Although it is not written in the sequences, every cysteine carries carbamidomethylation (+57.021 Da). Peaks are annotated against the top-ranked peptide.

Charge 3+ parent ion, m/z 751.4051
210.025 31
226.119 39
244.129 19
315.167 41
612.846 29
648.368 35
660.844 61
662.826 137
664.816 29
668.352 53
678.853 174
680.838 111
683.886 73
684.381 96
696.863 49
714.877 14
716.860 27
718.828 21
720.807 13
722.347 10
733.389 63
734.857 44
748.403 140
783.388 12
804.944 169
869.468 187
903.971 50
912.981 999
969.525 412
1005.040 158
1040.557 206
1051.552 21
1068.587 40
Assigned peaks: 226.119 -> b_3-H2O; 244.129 -> b_3; 315.167 -> b_4; 612.846 -> y_12^2; 648.368 -> y_13^2; 668.352 -> y_6-NH3; 683.886 -> y_14^2; 748.403 -> y_15^2; 804.944 -> y_16^2; 869.468 -> y_17^2; 903.971 -> y_18-H2O^2; 912.981 -> y_18^2; 969.525 -> y_19^2; 1005.040 -> y_20^2; 1040.557 -> y_21^2; 1051.552 -> y_10-NH3; 1068.587 -> y_10
Sequences that fit:
* ATAAISELEAAGVAQALPGARER: secure, 99%
Modified residues: none; Chemical formula: C95H162N30O33; Calculated mass: 2251.1921 Da; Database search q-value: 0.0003; Protein's organism: Chlamydomonas reinhardtii; Observed mass: 2251.193 Da

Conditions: Sample from Chlamydomonas reinhardtii. The sample: material: isolated lipid droplets; treatment: nitrogen starvation; genotype: wild type. Digestion of the proteins employed trypsin. Tandem mass spectra were obtained on Q Exactive HF.